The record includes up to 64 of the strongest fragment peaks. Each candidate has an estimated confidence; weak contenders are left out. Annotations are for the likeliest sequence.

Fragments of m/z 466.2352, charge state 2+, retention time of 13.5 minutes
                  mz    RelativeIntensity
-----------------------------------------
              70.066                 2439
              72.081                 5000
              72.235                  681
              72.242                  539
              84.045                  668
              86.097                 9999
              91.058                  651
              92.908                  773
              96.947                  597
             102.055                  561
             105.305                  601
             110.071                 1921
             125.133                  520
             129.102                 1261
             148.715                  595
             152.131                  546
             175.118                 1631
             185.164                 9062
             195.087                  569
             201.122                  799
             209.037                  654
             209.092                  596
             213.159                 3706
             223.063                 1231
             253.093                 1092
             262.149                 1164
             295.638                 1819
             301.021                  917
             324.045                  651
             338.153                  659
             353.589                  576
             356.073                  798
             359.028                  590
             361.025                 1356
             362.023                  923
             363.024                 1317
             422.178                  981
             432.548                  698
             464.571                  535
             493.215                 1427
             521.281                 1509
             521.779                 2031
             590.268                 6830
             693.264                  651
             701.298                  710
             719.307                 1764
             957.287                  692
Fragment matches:
175.118 → y1
422.178 → y3
493.215 → y4
590.268 → y5
295.638 → y5²⁺
719.307 → y6
213.159 → b2
701.298 → y6-H2O
185.164 → a2
70.066 → P immonium
72.081 → V immonium
84.045 → E-H2O immonium
86.097 → L/I immonium
102.055 → E immonium
Candidate: VIEPASC[+57.0215]R
Assignment confidence: near certain, 99%
Modified residues: carbamidomethylation on C7
Elemental formula: C38H66N12O13S
Precursor error: -3.7 ppm
Backbone bonds with an ion: 5 of 7
Protein match: Lipoprotein (NITMOv2_0999, A0A0K2G8Z2)
Location: 101-108
Protein's organism: Nitrospira moscoviensis
Neutral mass: 930.456 Da

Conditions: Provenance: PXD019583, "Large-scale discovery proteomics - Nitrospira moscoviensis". Sample source (organism): Nitrospira moscoviensis. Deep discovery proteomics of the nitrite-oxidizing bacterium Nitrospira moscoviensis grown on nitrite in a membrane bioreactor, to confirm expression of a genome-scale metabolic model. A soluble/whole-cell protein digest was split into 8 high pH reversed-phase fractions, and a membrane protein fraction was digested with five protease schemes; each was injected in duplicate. Experimental condition: run type: fraction series; strain: M-1; genome: NZ_CP011801.1; material: cells; medium: NOB mineral salts medium with nitrite; setting: membrane bioreactor, steady state; extract: soluble protein fraction, high pH reversed-phase fractionated; fraction: high pH fraction 8. Protein digestion was performed with trypsin. Instrument of acquisition: Q Exactive.